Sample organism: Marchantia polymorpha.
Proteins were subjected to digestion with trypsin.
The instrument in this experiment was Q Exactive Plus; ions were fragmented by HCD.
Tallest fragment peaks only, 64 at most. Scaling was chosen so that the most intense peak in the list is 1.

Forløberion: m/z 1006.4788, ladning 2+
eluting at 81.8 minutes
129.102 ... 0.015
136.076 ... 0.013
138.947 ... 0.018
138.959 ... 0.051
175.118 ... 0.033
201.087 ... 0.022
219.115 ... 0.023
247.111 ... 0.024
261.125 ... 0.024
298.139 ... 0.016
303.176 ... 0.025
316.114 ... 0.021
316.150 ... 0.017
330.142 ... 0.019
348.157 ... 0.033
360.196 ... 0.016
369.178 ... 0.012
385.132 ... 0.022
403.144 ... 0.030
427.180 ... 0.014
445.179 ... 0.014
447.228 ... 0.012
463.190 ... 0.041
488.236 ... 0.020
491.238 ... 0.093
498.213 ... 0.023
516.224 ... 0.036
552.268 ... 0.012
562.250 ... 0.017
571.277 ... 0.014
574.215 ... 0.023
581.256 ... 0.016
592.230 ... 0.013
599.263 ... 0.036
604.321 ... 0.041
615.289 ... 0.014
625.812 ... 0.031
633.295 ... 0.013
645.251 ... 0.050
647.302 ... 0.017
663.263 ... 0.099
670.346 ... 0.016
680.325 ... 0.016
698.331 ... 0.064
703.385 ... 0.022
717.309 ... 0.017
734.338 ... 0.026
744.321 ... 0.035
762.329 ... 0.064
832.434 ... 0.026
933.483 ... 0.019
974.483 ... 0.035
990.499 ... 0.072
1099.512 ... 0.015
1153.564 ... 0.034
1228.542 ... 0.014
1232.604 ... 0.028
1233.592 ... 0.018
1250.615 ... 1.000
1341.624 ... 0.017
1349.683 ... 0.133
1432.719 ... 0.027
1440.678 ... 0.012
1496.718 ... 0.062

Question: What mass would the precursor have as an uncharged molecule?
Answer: From (m/z − 1.00728) × 2 we get 2010.943 Da.

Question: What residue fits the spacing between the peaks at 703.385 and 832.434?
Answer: For a gap of 129.049, the match is glutamate (E), with residue mass 129.043.

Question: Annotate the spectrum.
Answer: 175.118 is y1 +R, 303.176 is y2 +Q, 491.238 is y4 +GM, 604.321 is y5 +I, 703.385 is y6 +V, 832.434 is y7 +E, 933.483 is y8 +T, 990.499 is y9 +G, 1153.564 is y10 +Y, 1250.615 is y11 +P, 625.812 is y11^2, 1349.683 is y12 +V, 1496.718 is y13 +M[+15.9949], 201.087 is b2 +AE, 316.114 is b3 +D, 403.144 is b4 +S, 516.224 is b5 +L, 663.263 is b6 +M[+15.9949], 762.329 is b7 +V, 1232.604 is y11-18, 1233.592 is y11-17, 1432.719 is y13-64, 385.132 is b4-18, 498.213 is b5-18, 599.263 is b6-64, 645.251 is b6-18, 698.331 is b7-64, 744.321 is b7-18, 488.236 is a5, 734.338 is a7, 219.115 is int. M[+15.9949]V-28, 247.111 is int. M[+15.9949]V, 261.125 is int. LM[+15.9949], 298.139 is int. DSL-18, 316.150 is int. DSL, 348.157 is int. SLM[+15.9949], 360.196 is int. LM[+15.9949]V, 447.228 is int. SLM[+15.9949]V, 647.302 is int. PYGTEV, 136.076 is imm(Y)

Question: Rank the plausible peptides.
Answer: AEDSLM[+15.9949]VPYGTEVIGMQR, high